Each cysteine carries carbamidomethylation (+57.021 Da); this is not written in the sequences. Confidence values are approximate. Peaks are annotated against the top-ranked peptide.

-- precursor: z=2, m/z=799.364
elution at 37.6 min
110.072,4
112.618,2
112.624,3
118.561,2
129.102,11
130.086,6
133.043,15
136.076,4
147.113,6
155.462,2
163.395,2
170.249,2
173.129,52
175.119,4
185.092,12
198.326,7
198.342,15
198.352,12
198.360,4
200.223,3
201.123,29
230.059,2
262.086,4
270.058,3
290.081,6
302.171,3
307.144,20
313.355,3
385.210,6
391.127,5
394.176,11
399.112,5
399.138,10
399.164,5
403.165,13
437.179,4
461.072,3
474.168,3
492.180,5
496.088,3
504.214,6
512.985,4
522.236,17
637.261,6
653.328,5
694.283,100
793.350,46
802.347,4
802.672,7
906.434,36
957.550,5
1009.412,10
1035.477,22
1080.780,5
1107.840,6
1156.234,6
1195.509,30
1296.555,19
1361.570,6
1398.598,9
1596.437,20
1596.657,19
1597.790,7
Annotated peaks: 129.102 (y(1)-H2O), 130.086 (y(1)-NH3), 133.043 (Imm-C(cam)), 147.113 (y(1)), 173.129 (a(2)), 201.123 (b(2)), 262.086 (TC internal), 290.081 (CE internal), 302.171 (b(3)), 307.144 (y(2)), 385.210 (b(4)-H2O), 391.127 (TCE internal), 394.176 (y(3)), 403.165 (CEL internal), 492.180 (TTCE internal), 504.214 (TCEL internal), 522.236 (y(4)), 637.261 (y(5)), 694.283 (y(6)), 793.350 (y(7)), 906.434 (y(8)), 1035.477 (y(9)), 1195.509 (y(10)), 1296.555 (y(11))
Likeliest peptide: SITTCELVGDQSCK - 99%
Mods: only the fixed ones
Chemical formula: C63H108N18O26S2
Theoretical neutral mass: 1596.7124 Da
Matched intensity: 67%
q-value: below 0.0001
Species: Schistosoma mansoni
Neutral mass: 1596.713 Da

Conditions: Origin (species): Schistosoma mansoni. The sample: material: esophageal fragment; time: adult, 45 days after mouse infection. Digestion enzyme: trypsin.